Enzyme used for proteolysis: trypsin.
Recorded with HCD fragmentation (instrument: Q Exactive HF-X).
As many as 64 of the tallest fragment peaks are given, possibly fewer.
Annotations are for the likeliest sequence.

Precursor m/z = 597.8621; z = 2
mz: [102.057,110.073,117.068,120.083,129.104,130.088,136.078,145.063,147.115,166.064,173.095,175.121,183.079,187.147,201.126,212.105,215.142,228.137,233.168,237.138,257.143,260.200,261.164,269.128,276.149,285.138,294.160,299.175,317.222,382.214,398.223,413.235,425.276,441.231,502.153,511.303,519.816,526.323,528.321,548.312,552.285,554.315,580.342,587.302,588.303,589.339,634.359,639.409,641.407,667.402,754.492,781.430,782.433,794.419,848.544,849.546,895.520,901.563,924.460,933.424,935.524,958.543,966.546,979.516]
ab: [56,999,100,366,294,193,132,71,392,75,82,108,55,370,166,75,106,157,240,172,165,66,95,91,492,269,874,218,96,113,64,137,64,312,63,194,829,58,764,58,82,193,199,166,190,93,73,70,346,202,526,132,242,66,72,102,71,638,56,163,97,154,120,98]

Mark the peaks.
110.073 (imm H), 120.083 (imm F), 129.104 (a2), 130.088 (y1-17), 147.115 (y1), 212.105 (int. PN), 233.168 (int. FI-28), 237.138 (int. VH), 257.143 (int. HF-28), 260.200 (y2), 261.164 (int. FI), 269.128 (int. PNG), 276.149 (b3-18), 285.138 (int. HF), 294.160 (b3), 317.222 (y3), 382.214 (int. LPNG), 398.223 (int. HFI), 413.235 (a4), 441.231 (b4), 511.303 (y9-17^2+), 519.816 (y9^2+), 526.323 (a5), 528.321 (y5), 554.315 (b5), 639.409 (a6), 641.407 (y6), 667.402 (b6), 754.492 (y7), 901.563 (y8), 935.524 (b9)

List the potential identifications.
- GVHFILPNGIK, almost certain